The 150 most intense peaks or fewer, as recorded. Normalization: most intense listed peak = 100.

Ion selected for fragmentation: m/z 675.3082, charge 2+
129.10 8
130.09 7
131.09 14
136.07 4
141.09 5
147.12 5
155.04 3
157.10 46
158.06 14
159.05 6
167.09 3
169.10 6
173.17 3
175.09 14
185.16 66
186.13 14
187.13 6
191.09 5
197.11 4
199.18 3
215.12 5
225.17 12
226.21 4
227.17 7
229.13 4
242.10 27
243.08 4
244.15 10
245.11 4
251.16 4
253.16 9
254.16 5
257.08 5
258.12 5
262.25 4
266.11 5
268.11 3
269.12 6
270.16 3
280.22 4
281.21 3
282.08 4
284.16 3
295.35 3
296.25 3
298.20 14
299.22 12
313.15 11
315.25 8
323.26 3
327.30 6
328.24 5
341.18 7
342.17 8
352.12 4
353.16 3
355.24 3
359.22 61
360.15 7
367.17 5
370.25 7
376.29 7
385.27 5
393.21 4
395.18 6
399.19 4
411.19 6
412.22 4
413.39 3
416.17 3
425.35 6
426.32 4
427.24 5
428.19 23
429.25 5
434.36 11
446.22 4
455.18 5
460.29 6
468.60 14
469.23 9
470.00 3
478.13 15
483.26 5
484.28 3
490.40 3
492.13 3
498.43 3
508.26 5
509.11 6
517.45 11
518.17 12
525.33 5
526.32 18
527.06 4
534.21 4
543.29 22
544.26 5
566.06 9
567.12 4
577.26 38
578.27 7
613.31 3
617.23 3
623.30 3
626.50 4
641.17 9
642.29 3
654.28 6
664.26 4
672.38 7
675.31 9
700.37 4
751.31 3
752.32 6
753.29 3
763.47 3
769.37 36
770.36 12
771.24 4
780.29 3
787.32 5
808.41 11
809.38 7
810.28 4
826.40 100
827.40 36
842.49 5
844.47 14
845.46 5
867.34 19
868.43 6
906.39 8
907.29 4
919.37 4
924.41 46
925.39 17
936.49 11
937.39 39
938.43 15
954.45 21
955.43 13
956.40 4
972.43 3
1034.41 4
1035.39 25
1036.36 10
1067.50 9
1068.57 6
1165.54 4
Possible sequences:
  LAIQGPEDS[Phospho]PSR: strong, 95%
Chemical formula: C53H89N16O23P
Explained intensity: 50%
From protein: Myeloid leukemia factor 2 (Mlf2, Q99KX1)
Measured neutral mass: 1348.602 Da
Order taken from the database: L1-A2, P6-E7
Peak annotations: 157.10 (a2 or y1-H2O) | 167.09 (b2-H2O) | 175.09 (y1) | 185.16 (b2) | 244.15 (y2-H2O) | 262.25 (y2) | 280.22 (b3-H2O) | 298.20 (b3) | 341.18 (y3-H2O) | 342.17 (y3-NH3) | 359.22 (y3) | 360.15 (y3 isotope) | 428.19 (y4-H3PO4) | 429.25 (y4-H3PO4 isotope) | 434.36 (y7^2+) | 483.26 (b5) | 526.32 (y4) | 543.29 (y5-H3PO4) | 544.26 (y5-H3PO4 isotope) | 641.17 (y5) | 642.29 (y5 isotope) | 672.38 (y6-H3PO4) | 752.32 (y6-H2O) | 769.37 (y7-H3PO4) | 826.40 (y8-H3PO4) | 827.40 (y8-H3PO4 isotope) | 867.34 (y7) | 868.43 (y7 isotope) | 906.39 (y8-H2O) | 924.41 (y8) | 925.39 (y8 isotope) | 954.45 (y9-H3PO4) | 955.43 (y9-H3PO4 isotope) | 1034.41 (y9-H2O) | 1035.39 (y9-NH3) | 1036.36 (y9-NH3 isotope) | 1067.50 (y10-H3PO4) | 1068.57 (y10-H3PO4 isotope) | 1165.54 (y10)

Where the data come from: Organism of origin: Mus musculus. Spectra were acquired on Orbitrap Fusion Lumos. Expect fragment mass errors of up to 0.5 m/z.